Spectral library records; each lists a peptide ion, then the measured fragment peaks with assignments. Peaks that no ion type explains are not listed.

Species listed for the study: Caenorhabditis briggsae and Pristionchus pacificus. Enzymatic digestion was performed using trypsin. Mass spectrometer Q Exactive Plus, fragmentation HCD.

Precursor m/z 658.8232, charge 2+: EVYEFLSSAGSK
102.056;11 = a1
120.081;11 = F immonium
129.103;8 = y1-H2O
130.086;4 = y1-NH3
136.076;100 = Y immonium
147.113;11 = y1
201.124;86 = a2
211.108;15 = b2-H2O
229.118;44 = b2
234.145;5 = y2
249.123;3 = int EF-CO
265.118;18 = int YE-CO
277.118;2 = int EF
291.167;8 = y3
293.113;49 = int YE
362.205;8 = y4
374.172;21 = b3-H2O
392.181;8 = b3
440.181;10 = int YEF
449.236;14 = y5
493.228;2 = a4
503.214;18 = b4-H2O
521.227;6 = b4
535.760;4 = y10-H2O^2
536.267;54 = y6
544.770;6 = y10^2
553.265;2 = int YEFL
585.302;2 = y11-H2O^2
649.353;49 = y7
668.293;2 = b5
778.414;3 = y8-H2O
796.420;70 = y8
907.453;7 = y9-H2O
908.445;3 = y9-NH3
925.463;37 = y9
1088.527;54 = y10
Reliability: 99%

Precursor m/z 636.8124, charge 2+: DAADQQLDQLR
88.040;7 = a1
101.072;20 = Q immonium
115.087;4 = int AA-CO
143.081;6 = int AA
159.077;42 = a2
175.119;31 = y1
187.071;100 = b2
240.098;11 = b3-H2O
244.093;8 = int DQ
257.123;4 = int QQ
258.108;32 = b3
288.203;16 = y2
315.131;14 = int ADQ
355.126;4 = b4-H2O
372.152;5 = int DQQ
373.135;11 = b4
416.259;15 = y3
441.745;11 = y7-H2O^2
450.748;9 = y7^2
499.749;5 = y8-NH3^2
501.199;8 = b5
531.290;43 = y4
535.270;9 = y9-NH3^2
543.786;6 = y9^2
627.807;5 = prec-H2O^2
629.249;4 = b6
644.374;42 = y5
742.336;4 = b7
755.401;7 = y6-NH3
772.431;40 = y6
882.473;3 = y7-H2O
883.463;11 = y7-NH3
900.492;22 = y7
998.486;5 = y8-NH3
1015.516;36 = y8
1086.562;12 = y9
Reliability: 99%

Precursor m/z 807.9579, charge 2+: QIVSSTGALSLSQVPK
129.066;8 = int GA
129.103;11 = y1-H2O
147.113;11 = y1
159.113;5 = int VS-CO
169.134;7 = int VP-CO
187.108;7 = int VS
197.129;22 = int VP
201.123;4 = int LS
213.160;3 = int IV
214.155;100 = a2
216.098;3 = int SQ
224.139;18 = b2-H2O
225.123;8 = b2-NH3
226.155;7 = y2-H2O
242.150;81 = b2
244.166;95 = y2
323.209;19 = b3-H2O
324.190;25 = b3-NH3
341.219;35 = b3
343.234;11 = y3
410.241;8 = b4-H2O
411.224;15 = b4-NH3
428.251;10 = b4
471.296;4 = y4
497.273;7 = b5-H2O
515.284;5 = b5
558.326;21 = y5
598.321;6 = b6-H2O
616.333;5 = b6
671.406;12 = y6
726.382;4 = b8-H2O
727.366;9 = b8-NH3
744.390;5 = b8
758.441;34 = y7
798.955;78 = prec-H2O^2
839.458;6 = b9-H2O
857.479;8 = b9
871.528;24 = y8
926.504;4 = b10-H2O
942.564;13 = y9
944.511;5 = b10
999.586;43 = y10
1039.582;4 = b11-H2O
1100.634;30 = y11
1187.664;30 = y12
1254.672;4 = b13-H2O
1274.699;69 = y13
1353.732;9 = b14-H2O
1373.766;58 = y14
Reliability: 99%